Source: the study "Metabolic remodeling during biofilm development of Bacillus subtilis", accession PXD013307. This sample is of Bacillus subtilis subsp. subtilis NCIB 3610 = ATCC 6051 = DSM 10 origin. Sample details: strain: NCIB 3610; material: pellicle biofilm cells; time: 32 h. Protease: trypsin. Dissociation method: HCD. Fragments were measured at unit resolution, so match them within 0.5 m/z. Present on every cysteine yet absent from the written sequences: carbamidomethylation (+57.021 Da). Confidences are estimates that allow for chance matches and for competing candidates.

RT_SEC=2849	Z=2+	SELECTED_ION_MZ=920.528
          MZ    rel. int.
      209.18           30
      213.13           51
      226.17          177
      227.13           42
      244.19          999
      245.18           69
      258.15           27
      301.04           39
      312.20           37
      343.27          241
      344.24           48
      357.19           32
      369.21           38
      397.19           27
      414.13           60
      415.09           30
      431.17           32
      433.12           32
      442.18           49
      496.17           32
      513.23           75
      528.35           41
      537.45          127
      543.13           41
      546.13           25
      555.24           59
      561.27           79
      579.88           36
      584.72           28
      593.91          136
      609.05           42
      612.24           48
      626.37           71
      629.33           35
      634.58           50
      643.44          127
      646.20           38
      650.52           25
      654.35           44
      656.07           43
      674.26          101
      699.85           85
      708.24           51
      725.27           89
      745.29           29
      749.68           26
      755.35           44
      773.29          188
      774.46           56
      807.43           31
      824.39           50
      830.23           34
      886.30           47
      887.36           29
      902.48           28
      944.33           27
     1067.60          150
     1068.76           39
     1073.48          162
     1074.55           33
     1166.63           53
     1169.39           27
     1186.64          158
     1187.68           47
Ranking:
#1 KDSTELVGNEIVLVVPK	99%
Formula: C82H142N20O27
Calculated monoisotopic mass: 1839.0353 Da
Intensity explained: 67%
Protein's organism: Bacillus subtilis
Measured neutral mass: 1839.041 Da
Order not fixed by the main ion series: K1-E5, G8-N9, V15-K17
Fragment matches: 226.17 -> b2-H2O or y2-H2O, 244.19 -> y2 or b2, 343.27 -> y3, 414.13 -> b4-H2O, 442.18 -> y4, 537.45 -> b10 2+ or y5-H2O, 543.13 -> b5-H2O, 555.24 -> y5, 561.27 -> b5, 593.91 -> b11 2+, 643.44 -> b12 2+, 654.35 -> y6, 674.26 -> b6, 699.85 -> b13 2+, 745.29 -> a7, 773.29 -> b7, 774.46 -> b7 13C, 944.33 -> b9, 1067.60 -> y10, 1068.76 -> y10 13C, 1073.48 -> b10, 1074.55 -> b10 13C, 1166.63 -> y11, 1186.64 -> b11, 1187.68 -> b11 13C